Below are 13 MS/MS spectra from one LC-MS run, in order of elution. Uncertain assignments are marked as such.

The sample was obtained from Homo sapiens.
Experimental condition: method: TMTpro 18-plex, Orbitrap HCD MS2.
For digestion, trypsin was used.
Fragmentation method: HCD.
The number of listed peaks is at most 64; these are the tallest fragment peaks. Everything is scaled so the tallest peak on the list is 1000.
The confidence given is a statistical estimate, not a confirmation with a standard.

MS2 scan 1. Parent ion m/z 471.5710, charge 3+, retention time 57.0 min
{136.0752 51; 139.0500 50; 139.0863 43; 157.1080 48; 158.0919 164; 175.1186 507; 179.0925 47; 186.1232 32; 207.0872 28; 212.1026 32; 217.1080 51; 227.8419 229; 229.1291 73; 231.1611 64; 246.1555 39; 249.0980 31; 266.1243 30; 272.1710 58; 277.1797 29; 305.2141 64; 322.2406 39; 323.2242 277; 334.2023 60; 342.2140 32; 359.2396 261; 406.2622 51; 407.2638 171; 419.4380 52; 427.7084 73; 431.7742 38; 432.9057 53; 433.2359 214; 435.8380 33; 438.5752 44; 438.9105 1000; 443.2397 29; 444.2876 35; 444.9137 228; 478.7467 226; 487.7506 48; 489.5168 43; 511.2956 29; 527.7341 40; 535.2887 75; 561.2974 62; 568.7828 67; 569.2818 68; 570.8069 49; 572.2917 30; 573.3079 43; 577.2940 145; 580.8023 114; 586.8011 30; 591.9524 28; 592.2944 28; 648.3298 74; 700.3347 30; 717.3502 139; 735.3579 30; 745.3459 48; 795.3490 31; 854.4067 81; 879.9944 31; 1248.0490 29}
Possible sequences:
1. [TMTpro]-RHS[Phospho]SSDLAR [99%]
What each peak is: 157.1080 = y1-H2O, 158.0919 = y1-NH3, 175.1186 = y1, 229.1291 = y2-NH3, 231.1611 = b1(2+), 246.1555 = y2, 305.2141 = intact tag, 334.2023 = b3-H3PO4(2+), 342.2140 = y3-NH3, 359.2396 = y3, 427.7084 = y8-H3PO4(2+), 438.9105 = parent-H3PO4(3+), 478.7467 = b6-H3PO4(2+), 527.7341 = b6(2+), 535.2887 = b7-H3PO4(2+), 561.2974 = y5, 570.8069 = b8-H3PO4(2+), 648.3298 = y6, 717.3502 = y7-H3PO4, 854.4067 = y8-H3PO4

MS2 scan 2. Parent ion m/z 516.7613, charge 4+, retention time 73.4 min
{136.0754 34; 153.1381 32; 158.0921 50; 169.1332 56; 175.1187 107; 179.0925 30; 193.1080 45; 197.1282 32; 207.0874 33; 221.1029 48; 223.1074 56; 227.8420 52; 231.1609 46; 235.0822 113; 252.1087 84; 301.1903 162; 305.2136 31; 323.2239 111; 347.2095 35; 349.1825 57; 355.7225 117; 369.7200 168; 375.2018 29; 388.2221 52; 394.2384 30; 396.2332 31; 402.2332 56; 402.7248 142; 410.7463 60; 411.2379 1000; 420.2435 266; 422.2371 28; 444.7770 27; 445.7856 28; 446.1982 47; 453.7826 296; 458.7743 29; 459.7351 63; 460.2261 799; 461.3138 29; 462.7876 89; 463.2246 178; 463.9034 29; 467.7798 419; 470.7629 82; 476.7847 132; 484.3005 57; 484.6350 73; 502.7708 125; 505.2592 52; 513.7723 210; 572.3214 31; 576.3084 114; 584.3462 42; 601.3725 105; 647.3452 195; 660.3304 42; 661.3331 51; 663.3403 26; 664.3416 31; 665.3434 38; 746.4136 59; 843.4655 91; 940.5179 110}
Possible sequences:
1. [TMTpro]-NHSGSRT[Phospho]PPVALNSSR [55%]
2. [TMTpro]-NHS[Phospho]GSRTPPVALNSSR [25%]
3. [TMTpro]-NHSGS[Phospho]RTPPVALNSSR [20%]
What each peak is (first sequence): 158.0921 = y1-NH3, 175.1187 = y1, 305.2136 = intact tag, 349.1825 = y3, 422.2371 = y8(2+), 446.1982 = y4-NH3, 463.2246 = y4, 470.7629 = y9(2+), 513.7723 = b7-H3PO4(2+), 576.3084 = y5, 647.3452 = y6, 746.4136 = y7, 843.4655 = y8, 940.5179 = y9

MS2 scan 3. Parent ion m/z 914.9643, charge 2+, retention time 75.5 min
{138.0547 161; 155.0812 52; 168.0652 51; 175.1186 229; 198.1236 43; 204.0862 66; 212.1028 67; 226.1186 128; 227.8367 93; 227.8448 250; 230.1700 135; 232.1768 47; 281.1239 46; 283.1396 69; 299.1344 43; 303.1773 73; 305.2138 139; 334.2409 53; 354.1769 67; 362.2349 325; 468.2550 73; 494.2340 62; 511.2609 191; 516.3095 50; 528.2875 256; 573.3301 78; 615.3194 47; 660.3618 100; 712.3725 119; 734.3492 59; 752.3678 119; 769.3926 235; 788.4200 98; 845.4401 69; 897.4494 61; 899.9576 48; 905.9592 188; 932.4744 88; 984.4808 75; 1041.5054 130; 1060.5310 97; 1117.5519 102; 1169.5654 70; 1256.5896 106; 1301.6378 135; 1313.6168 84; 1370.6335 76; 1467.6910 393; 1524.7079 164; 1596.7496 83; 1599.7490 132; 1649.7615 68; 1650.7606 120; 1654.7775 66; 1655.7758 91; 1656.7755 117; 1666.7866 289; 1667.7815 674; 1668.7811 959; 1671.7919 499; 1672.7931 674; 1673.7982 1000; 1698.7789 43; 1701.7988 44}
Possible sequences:
1. [TMTpro]-GPGGSQGSQGPSPQGAR [99%]
What each peak is: 175.1186 = y1, 212.1028 = int(PGG), 283.1396 = int(QGP), 299.1344 = int(PGGS), 303.1773 = y3, 305.2138 = intact tag, 334.2409 = a1, 354.1769 = int(PQGA), 362.2349 = b1, 511.2609 = y5-NH3, 516.3095 = b3, 528.2875 = y5, 573.3301 = b4, 615.3194 = y6, 660.3618 = b5, 712.3725 = y7, 734.3492 = y16(2+), 752.3678 = y8-NH3, 769.3926 = y8, 788.4200 = b6, 845.4401 = b7, 897.4494 = y9, 905.9592 = parent-H2O(2+), 932.4744 = b8, 984.4808 = y10, 1041.5054 = y11, 1060.5310 = b9, 1117.5519 = b10, 1169.5654 = y12, 1256.5896 = y13, 1301.6378 = b12, 1313.6168 = y14, 1370.6335 = y15, 1467.6910 = y16

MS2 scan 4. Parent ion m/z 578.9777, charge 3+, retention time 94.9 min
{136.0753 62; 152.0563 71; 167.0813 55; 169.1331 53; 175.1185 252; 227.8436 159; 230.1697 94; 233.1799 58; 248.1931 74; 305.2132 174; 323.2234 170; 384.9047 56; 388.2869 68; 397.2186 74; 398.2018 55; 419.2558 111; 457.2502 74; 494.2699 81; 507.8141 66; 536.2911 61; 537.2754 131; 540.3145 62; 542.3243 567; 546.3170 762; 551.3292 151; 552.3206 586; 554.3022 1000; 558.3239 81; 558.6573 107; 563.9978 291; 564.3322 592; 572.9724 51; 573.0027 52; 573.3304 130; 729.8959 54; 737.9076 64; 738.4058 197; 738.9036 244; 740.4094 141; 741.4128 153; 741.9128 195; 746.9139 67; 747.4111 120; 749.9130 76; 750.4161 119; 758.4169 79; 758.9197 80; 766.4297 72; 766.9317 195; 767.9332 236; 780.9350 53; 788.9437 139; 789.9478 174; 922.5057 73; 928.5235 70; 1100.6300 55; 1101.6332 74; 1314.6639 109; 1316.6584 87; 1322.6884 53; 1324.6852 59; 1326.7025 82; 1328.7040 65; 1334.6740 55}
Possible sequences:
1. [TMTpro]-NYK[TMTpro]S[Phospho]PPANR [98%]
What each peak is: 136.0753 = imm(Y), 175.1185 = y1, 305.2132 = intact tag, 419.2558 = b1, 457.2502 = y4, 507.8141 = b3(2+), 537.2754 = y5-NH3, 542.3243 = b4-H3PO4(2+), 546.3170 = parent-H3PO4(3+), 554.3022 = y5, 572.9724 = parent-H2O(3+), 1316.6584 = y8

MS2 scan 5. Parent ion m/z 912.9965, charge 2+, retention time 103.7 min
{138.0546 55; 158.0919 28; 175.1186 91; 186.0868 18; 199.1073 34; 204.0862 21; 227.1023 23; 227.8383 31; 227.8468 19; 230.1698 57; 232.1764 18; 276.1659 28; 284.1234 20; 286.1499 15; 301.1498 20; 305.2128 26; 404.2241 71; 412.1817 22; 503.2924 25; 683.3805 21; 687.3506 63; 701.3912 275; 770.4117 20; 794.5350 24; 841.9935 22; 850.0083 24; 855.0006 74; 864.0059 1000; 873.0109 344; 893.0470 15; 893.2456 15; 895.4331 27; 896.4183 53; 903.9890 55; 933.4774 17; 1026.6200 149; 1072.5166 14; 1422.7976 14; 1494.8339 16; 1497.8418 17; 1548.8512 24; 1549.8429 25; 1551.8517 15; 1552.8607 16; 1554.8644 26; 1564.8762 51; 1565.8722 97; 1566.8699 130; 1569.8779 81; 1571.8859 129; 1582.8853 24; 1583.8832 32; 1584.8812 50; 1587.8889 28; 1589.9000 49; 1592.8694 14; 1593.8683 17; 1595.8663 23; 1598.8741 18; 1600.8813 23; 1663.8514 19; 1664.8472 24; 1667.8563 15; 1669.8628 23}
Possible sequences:
1. [TMTpro]-GK[TMTpro]YS[Phospho]PTVQTR [98%]
What each peak is: 158.0919 = y1-NH3, 175.1186 = y1, 199.1073 = int(PT), 276.1659 = y2, 305.2128 = intact tag, 404.2241 = y3, 503.2924 = y4, 683.3805 = y6-H2O, 701.3912 = y6, 770.4117 = y7-H3PO4, 794.5350 = b2, 864.0059 = parent-H3PO4(2+), 903.9890 = parent-H2O(2+), 933.4774 = y8-H3PO4, 1026.6200 = b4-H3PO4

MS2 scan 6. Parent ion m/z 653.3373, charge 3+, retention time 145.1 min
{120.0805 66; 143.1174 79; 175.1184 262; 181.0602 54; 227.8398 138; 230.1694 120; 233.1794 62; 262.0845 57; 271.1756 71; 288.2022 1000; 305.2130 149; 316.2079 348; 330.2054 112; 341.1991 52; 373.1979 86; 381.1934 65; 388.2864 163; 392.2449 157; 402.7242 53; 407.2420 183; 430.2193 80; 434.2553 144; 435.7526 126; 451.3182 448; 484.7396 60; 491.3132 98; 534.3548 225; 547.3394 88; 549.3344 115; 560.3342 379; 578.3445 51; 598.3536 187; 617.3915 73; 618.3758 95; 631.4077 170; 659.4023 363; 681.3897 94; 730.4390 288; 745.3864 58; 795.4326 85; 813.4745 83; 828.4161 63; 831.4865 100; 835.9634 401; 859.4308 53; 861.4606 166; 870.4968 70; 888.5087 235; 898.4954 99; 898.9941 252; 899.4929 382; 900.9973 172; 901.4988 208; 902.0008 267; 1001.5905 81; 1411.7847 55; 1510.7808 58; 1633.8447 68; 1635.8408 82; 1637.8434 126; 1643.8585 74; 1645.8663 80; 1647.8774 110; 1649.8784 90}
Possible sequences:
1. [TMTpro]-SVS[Phospho]VATGLNM[Oxidation]M[Oxidation]K[TMTpro] [99%]
What each peak is: 305.2130 = intact tag, 341.1991 = y3-CH4SO(2+), 373.1979 = y3(2+), 392.2449 = b1, 430.2193 = y4(2+), 451.3182 = y1, 491.3132 = b2, 534.3548 = y2-CH4SO, 560.3342 = b3-H3PO4, 598.3536 = y2, 659.4023 = b4-H3PO4, 681.3897 = y3-CH4SO, 730.4390 = b5-H3PO4, 745.3864 = y3, 795.4326 = y4-CH4SO, 828.4161 = b5, 831.4865 = b6-H3PO4, 859.4308 = y4, 888.5087 = b7-H3PO4, 1001.5905 = b8-H3PO4

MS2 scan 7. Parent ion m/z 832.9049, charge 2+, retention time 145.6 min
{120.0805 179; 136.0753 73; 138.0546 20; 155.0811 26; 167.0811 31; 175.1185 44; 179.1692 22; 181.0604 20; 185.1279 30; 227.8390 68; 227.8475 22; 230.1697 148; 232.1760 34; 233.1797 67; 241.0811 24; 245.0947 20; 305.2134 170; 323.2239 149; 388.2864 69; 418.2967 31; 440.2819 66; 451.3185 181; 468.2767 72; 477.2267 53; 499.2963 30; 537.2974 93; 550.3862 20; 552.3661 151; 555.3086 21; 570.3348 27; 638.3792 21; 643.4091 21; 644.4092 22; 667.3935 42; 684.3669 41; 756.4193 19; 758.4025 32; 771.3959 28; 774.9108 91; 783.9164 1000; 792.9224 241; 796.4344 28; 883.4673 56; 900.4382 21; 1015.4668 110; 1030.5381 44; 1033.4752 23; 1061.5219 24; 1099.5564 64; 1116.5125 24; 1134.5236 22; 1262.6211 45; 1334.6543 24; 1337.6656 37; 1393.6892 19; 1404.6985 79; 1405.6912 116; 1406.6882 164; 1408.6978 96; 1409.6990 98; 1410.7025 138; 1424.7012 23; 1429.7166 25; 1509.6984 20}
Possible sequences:
1. [TMTpro]-YS[Phospho]FSEDTK[TMTpro] [99%]
What each peak is: 120.0805 = imm(F), 136.0753 = imm(Y), 305.2134 = intact tag, 440.2819 = a1, 451.3185 = y1, 468.2767 = b1, 537.2974 = b2-H3PO4, 552.3661 = y2, 667.3935 = y3, 684.3669 = b3-H3PO4, 771.3959 = b4-H3PO4, 783.9164 = parent-H3PO4(2+), 796.4344 = y4, 883.4673 = y5, 900.4382 = b5-H3PO4, 1015.4668 = b6-H3PO4, 1030.5381 = y6, 1099.5564 = y7-H3PO4, 1116.5125 = b7-H3PO4

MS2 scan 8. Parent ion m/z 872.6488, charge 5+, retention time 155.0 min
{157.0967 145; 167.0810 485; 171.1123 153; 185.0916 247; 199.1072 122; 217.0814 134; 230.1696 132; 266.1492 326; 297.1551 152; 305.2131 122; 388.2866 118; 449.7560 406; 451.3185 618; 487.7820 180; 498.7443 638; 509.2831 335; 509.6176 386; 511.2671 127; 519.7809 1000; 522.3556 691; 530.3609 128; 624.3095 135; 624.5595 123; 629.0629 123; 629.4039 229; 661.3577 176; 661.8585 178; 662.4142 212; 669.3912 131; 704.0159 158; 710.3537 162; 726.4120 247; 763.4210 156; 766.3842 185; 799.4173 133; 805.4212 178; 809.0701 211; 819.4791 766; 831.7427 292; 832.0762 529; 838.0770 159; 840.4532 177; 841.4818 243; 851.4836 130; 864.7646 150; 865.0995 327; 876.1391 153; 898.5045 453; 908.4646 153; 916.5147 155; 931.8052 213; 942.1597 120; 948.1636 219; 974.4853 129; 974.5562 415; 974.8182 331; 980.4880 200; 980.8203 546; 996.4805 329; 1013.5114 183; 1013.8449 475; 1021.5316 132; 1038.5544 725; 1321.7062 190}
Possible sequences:
1. [TMTpro]-RVS[Phospho]GPDPK[TMTpro]PGSNC[Carbamidomethyl]SPAQSVLSEVPSVPTNGM[Oxidation]AK[TMTpro] [90%]
What each peak is: 157.0967 = int(SP-CO), 167.0810 = int(SP-H2O), 171.1123 = int(PT-CO), 185.0916 = int(SP), 199.1072 = int(PT), 217.0814 = int(SE), 297.1551 = int(PAQ), 305.2131 = intact tag, 449.7560 = b6-H3PO4(2+), 451.3185 = y1, 487.7820 = y7-CH4SO(2+), 498.7443 = b6(2+), 509.2831 = b8(3+), 509.6176 = b8(3+) isotope, 511.2671 = y7-NH3(2+), 519.7809 = y7(2+), 522.3556 = y2, 530.3609 = int(PK[TMTpro]), 629.4039 = b3-H3PO4, 661.3577 = y10(2+), 661.8585 = y10(2+) isotope, 662.4142 = y4-CH4SO, 669.3912 = y3, 710.3537 = b3-NH3, 726.4120 = y4, 763.4210 = b8(2+), 766.3842 = b4-H2O, 840.4532 = y5, 898.5045 = b6-H3PO4, 908.4646 = b20(3+), 974.5562 = y7-CH4SO, 980.4880 = b22(3+), 980.8203 = b22(3+) isotope, 996.4805 = b6, 1013.5114 = b23(3+), 1013.8449 = b23(3+) isotope, 1021.5316 = y7-NH3, 1038.5544 = y7, 1321.7062 = y10

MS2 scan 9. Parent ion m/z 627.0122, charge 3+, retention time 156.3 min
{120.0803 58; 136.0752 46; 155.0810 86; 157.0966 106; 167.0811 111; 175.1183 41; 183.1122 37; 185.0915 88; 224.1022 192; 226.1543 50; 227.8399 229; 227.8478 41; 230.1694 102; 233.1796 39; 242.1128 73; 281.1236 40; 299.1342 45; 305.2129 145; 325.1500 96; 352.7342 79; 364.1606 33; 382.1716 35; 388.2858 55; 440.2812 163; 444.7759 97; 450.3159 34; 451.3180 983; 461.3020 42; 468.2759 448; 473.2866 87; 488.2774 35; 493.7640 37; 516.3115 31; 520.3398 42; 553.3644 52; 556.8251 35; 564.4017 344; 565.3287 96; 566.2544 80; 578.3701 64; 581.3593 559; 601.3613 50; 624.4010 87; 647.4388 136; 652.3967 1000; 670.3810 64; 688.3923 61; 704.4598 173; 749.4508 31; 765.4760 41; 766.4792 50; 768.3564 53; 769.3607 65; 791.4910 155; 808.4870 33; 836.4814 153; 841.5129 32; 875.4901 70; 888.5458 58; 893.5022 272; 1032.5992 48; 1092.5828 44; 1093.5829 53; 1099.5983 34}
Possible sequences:
1. [TMTpro]-YLAPSGPSGT[Phospho]LK[TMTpro] [98%]
What each peak is: 136.0752 = imm(Y), 155.0810 = int(GP), 157.0966 = int(PS-CO), 167.0811 = int(PS-H2O), 185.0915 = int(PS), 224.1022 = int(PSG-H2O), 242.1128 = int(PSG), 299.1342 = int(GPSG), 305.2129 = intact tag, 352.7342 = y4-H3PO4(2+), 440.2812 = a1, 444.7759 = y6-H3PO4(2+), 451.3180 = y1, 468.2759 = b1, 473.2866 = y7-H3PO4(2+), 493.7640 = y6(2+), 553.3644 = a2, 564.4017 = y2, 565.3287 = y9-H3PO4(2+), 581.3593 = b2, 624.4010 = a3, 647.4388 = y3-H3PO4, 652.3967 = b3, 704.4598 = y4-H3PO4, 749.4508 = b4, 791.4910 = y5-H3PO4, 808.4870 = a5, 836.4814 = b5, 875.4901 = b6-H2O, 888.5458 = y6-H3PO4, 893.5022 = b6, 1032.5992 = y8-H3PO4

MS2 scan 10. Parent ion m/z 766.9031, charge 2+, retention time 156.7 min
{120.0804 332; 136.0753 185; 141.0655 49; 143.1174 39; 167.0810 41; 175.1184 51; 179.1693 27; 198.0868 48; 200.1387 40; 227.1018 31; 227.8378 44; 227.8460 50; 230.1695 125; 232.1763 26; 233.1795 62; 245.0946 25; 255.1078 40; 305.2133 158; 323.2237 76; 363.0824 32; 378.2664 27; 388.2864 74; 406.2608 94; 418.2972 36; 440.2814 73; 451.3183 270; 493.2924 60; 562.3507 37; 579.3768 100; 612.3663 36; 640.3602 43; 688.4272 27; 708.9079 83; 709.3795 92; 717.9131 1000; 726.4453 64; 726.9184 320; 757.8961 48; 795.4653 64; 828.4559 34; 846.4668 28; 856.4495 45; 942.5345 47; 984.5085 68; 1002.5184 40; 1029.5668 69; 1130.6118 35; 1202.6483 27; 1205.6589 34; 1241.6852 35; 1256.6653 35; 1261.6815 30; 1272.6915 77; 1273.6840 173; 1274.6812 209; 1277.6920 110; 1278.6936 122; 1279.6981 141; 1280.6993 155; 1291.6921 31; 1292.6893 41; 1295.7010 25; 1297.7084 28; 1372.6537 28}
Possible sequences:
1. [TMTpro]-TSFS[Phospho]FQK[TMTpro] [95%]
What each peak is: 120.0804 = imm(F), 305.2133 = intact tag, 378.2664 = a1, 406.2608 = b1, 451.3183 = y1, 493.2924 = b2, 562.3507 = y2-NH3, 579.3768 = y2, 612.3663 = a3, 640.3602 = b3, 709.3795 = b4-H3PO4, 717.9131 = parent-H3PO4(2+), 726.4453 = y3, 757.8961 = parent-H2O(2+), 795.4653 = y4-H3PO4, 856.4495 = b5-H3PO4, 942.5345 = y5-H3PO4, 984.5085 = b6-H3PO4, 1029.5668 = y6-H3PO4

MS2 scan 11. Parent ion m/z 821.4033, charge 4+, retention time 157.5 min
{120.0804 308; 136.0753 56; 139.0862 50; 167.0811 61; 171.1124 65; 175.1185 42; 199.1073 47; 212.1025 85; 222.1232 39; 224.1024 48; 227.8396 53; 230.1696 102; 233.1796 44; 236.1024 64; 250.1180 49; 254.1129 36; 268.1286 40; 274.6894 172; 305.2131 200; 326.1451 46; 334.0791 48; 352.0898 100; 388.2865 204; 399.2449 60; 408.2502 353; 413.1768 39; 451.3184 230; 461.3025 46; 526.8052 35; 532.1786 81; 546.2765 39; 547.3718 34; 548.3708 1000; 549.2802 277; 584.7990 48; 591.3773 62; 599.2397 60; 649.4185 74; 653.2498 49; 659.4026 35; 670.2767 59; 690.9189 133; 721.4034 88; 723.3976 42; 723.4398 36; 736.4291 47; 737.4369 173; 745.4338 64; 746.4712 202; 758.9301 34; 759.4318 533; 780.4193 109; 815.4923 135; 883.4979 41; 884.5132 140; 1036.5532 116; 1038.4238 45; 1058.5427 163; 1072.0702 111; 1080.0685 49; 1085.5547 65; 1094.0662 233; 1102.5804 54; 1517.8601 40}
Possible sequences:
1. [TMTpro]-SLSEINK[TMTpro]PNFYNNDFDDDFSHR [60%]
What each peak is: 120.0804 = imm(F), 136.0753 = imm(Y), 175.1185 = y1, 305.2131 = intact tag, 546.2765 = y4, 690.9189 = b7(2+), 721.4034 = b4, 1038.4238 = y8

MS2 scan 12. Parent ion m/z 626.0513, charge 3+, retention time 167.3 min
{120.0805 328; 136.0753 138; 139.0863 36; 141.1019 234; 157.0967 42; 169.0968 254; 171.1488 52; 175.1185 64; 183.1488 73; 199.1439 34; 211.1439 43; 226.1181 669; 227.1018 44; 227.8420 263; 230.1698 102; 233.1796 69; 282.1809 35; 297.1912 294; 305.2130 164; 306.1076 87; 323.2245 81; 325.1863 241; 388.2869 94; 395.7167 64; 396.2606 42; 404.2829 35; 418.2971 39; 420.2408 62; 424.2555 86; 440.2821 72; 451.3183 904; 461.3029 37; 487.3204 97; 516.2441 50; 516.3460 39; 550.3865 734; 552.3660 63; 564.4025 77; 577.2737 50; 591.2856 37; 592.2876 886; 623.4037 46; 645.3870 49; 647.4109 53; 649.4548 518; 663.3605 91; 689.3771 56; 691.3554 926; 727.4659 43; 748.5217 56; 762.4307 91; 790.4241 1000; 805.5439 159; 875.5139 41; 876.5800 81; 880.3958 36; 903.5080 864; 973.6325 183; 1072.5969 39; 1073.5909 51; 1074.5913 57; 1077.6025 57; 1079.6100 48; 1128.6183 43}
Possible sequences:
1. [TMTpro]-DGDVVLPAGVVVK[TMTpro] [99%]
What each peak is: 141.1019 = int(PA-CO), 157.0967 = int(GV), 169.0968 = int(PA), 171.1488 = int(VV-CO), 183.1488 = int(LP-CO), 199.1439 = int(VV), 211.1439 = int(LP), 226.1181 = int(PAG), 282.1809 = int(LPA), 305.2130 = intact tag, 325.1863 = int(PAGV), 420.2408 = b1, 424.2555 = int(PAGVV), 451.3183 = y1, 487.3204 = y7(2+), 550.3865 = y2, 592.2876 = b3, 649.4548 = y3, 663.3605 = a4, 691.3554 = b4, 748.5217 = y4, 762.4307 = a5, 790.4241 = b5, 805.5439 = y5, 875.5139 = a6, 876.5800 = y6, 903.5080 = b6, 973.6325 = y7, 1128.6183 = b9

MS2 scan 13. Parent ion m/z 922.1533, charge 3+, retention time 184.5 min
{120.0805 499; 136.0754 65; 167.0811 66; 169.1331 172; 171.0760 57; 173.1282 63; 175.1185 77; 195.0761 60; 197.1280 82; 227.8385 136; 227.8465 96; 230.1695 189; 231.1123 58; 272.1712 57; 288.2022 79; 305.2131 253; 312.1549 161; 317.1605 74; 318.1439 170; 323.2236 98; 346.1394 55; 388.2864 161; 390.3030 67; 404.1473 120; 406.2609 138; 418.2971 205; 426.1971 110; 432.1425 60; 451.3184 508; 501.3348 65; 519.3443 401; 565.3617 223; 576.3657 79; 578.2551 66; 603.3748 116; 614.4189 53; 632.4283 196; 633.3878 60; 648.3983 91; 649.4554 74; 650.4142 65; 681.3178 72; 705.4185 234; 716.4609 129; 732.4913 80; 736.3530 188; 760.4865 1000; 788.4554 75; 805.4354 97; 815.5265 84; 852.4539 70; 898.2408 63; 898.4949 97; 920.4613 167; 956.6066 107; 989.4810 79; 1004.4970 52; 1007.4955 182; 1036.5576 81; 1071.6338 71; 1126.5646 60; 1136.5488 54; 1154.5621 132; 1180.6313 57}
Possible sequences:
1. [TMTpro]-LTLQPVDNSTISLQM[Oxidation]GT[Phospho]NK[TMTpro] [98%]
What each peak is: 305.2131 = intact tag, 312.1549 = int(PVD), 390.3030 = a1, 418.2971 = b1, 426.1971 = int(PVDN), 451.3184 = y1, 501.3348 = b2-H2O, 519.3443 = b2, 565.3617 = y2, 614.4189 = b3-H2O, 632.4283 = b3, 648.3983 = y3-H3PO4, 705.4185 = y4-H3PO4, 732.4913 = a4, 760.4865 = b4, 852.4539 = y5-H3PO4, 956.6066 = b6, 1071.6338 = b7, 1180.6313 = y8-H3PO4